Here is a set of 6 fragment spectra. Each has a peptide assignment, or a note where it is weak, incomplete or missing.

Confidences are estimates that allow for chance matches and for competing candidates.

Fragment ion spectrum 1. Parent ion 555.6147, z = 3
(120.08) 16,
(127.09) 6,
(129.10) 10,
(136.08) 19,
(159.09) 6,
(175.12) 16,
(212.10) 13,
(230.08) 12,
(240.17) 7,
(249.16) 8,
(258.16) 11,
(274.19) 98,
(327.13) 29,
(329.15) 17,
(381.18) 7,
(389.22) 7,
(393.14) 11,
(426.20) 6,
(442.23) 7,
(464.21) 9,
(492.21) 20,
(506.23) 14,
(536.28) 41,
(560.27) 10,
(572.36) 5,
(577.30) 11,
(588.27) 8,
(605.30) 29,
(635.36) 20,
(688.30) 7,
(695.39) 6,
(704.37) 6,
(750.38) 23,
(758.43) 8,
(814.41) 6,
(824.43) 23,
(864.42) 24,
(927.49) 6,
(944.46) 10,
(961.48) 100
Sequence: IYDNVVPNDVFDVR (0.60) / VYDNIVPNDVFDVR (0.40)
Matched peaks, taking the likeliest candidate: 120.08 imm(F) | 136.08 imm(Y) | 175.12 y1+ | 212.10 internal PN | 230.08 internal DN | 249.16 a2+ | 274.19 y2+ | 327.13 internal PND | 329.15 internal DNV | 389.22 y3+ | 393.14 internal YDN | 426.20 internal VPND | 492.21 internal YDNV | 506.23 b4+ | 536.28 y4+ | 577.30 a5+ | 588.27 b5-NH3+ | 605.30 b5+ | 635.36 y5+ | 704.37 b6+ | 750.38 y6+ | 864.42 y7+ | 944.46 y8-NH3+ | 961.48 y8+

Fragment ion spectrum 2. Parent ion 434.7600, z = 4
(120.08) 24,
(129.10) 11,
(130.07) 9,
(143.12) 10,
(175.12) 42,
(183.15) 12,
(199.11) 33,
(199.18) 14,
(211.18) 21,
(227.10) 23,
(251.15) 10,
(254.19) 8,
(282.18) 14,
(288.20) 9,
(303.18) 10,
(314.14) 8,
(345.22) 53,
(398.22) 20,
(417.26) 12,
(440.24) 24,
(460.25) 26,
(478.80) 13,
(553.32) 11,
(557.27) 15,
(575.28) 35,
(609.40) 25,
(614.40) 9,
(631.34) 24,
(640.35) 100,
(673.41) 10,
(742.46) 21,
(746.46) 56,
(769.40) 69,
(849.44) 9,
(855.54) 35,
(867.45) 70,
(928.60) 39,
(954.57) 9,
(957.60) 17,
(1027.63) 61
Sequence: FIHLAEGIIQTRPIK (0.90)
Precursor mass error: -2.1 ppm; Intensity explained: 12%; Species: Enterobacter cloacae
Matched peaks: 120.08 imm(F) | 129.10 y1-H2O+ | 398.22 b3+ | 614.40 y5+ | 742.46 y6+ | 855.54 y7+

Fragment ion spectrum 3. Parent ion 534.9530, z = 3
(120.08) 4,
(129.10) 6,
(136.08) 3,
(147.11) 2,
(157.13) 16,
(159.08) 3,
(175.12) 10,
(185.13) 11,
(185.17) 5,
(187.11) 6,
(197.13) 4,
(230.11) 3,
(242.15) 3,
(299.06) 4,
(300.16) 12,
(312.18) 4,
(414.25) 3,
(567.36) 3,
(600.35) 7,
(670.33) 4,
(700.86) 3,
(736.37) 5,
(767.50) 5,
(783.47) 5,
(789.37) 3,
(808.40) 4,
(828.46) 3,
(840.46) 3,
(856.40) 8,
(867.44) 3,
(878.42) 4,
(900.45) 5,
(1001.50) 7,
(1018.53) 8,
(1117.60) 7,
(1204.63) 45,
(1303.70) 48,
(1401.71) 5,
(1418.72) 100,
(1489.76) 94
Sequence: IADVSVTSLEEQRR (0.50) / IADVSVTSIEEQRR (0.50)
Matched peaks, taking the likeliest candidate: 157.13 a2+ | 175.12 y1+ | 185.13 b2+ | 187.11 internal VS | 300.16 b3+ | 700.86 y12-H2O++ | 736.37 y13-H2O++ | 900.45 y7-NH3+ | 1001.50 y8-NH3+ | 1018.53 y8+ | 1117.60 y9+ | 1204.63 y10+ | 1303.70 y11+ | 1401.71 y12-NH3+ | 1418.72 y12+ | 1489.76 y13+

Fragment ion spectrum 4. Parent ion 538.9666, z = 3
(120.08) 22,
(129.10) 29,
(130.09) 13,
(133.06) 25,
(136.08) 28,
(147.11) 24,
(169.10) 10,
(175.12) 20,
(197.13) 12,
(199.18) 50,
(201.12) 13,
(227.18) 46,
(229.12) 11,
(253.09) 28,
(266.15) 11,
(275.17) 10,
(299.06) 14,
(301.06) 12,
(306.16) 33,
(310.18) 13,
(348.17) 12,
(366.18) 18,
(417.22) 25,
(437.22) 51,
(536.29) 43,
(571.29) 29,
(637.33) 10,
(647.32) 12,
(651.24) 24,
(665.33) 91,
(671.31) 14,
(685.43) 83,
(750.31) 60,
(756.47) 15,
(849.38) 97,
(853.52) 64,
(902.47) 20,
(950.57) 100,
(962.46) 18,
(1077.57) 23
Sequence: HDLAVEPPAPTVLQK (0.99)
Precursor mass error: +0.2 ppm; Intensity explained: 53%
Matched peaks: 129.10 y1-H2O+ | 130.09 y1-NH3+ | 147.11 y1+ | 169.10 internal PA | 201.12 internal TV | 229.12 internal DL | 253.09 b2+ | 266.15 internal PPA | 275.17 y2+ | 348.17 b3-H2O+ | 366.18 b3+ | 437.22 b4+ | 536.29 b5+ | 637.33 a6+ | 647.32 b6-H2O+ | 665.33 b6+ | 685.43 y6+ | 756.47 y7+ | 853.52 y8+ | 950.57 y9+

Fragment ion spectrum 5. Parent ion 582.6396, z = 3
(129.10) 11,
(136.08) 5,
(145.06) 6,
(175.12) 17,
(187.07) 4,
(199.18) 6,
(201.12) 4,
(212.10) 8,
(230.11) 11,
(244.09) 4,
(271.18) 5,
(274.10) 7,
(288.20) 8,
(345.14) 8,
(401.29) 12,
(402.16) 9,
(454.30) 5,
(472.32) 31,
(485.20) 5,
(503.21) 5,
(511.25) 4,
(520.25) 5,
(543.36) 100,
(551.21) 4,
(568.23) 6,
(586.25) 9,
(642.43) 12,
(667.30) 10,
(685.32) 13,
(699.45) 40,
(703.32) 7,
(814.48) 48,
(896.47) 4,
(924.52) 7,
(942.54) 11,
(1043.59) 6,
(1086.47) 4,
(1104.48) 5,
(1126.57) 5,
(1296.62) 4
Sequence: SGEQTTVTQDGVAALLR (0.99)
Precursor mass error: +0.8 ppm; Intensity explained: 86%; Species: Enterobacter cloacae
Matched peaks: 145.06 b2+ | 175.12 y1+ | 187.07 internal GE | 201.12 internal TV | 212.10 internal QT-H2O | 230.11 internal QT | 244.09 internal QD | 271.18 y2-NH3+ | 274.10 b3+ | 288.20 y2+ | 345.14 internal TQD | 401.29 y3+ | 402.16 b4+ | 472.32 y4+ | 485.20 b5-H2O+ | 503.21 b5+ | 543.36 y5+ | 586.25 b6-H2O+ | 642.43 y6+ | 685.32 b7-H2O+ | 699.45 y7+ | 703.32 b7+ | 814.48 y8+ | 924.52 y9-H2O+ | 942.54 y9+ | 1043.59 y10+ | 1086.47 b11-H2O+ | 1104.48 b11+

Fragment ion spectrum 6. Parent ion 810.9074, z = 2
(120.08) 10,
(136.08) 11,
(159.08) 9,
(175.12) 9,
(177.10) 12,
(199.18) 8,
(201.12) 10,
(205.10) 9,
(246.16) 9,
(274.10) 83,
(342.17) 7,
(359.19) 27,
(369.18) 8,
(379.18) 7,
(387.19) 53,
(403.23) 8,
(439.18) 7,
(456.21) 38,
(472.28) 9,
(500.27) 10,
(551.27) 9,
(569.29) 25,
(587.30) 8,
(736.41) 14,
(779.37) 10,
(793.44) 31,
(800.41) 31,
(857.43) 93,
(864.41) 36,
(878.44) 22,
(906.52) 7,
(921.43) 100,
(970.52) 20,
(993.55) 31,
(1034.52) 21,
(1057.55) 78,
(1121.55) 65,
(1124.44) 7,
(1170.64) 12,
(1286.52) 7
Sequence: SADLISIGPM(+15.99)LQGM(+15.99)R (0.99)
Precursor mass error: -0.5 ppm; Intensity explained: 73%
Matched peaks: 159.08 b2+ | 175.12 y1+ | 201.12 internal IS | 274.10 b3+ | 359.19 a4+ | 369.18 b4-H2O+ | 379.18 y3+ | 387.19 b4+ | 472.28 a5+ | 500.27 b5+ | 569.29 b6-H2O+ | 587.30 b6+ | 800.41 y7-CH4SO+ | 857.43 y8-CH4SO+ | 864.41 y7+ | 921.43 y8+ | 970.52 y9-CH4SO+ | 1034.52 y9+ | 1057.55 y10-CH4SO+ | 1121.55 y10+ | 1170.64 y11-CH4SO+

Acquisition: The biological material was derived from Enterobacter cloacae. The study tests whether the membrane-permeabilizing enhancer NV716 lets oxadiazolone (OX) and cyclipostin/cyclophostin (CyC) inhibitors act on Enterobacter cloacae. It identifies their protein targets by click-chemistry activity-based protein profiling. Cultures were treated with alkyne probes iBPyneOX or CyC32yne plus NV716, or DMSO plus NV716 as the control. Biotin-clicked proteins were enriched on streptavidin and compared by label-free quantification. Proteolysis: trypsin. Spectra from Q Exactive Plus. These are deconvoluted peaks, so an ion of higher charge, the precursor included, can appear at its 1+ m/z.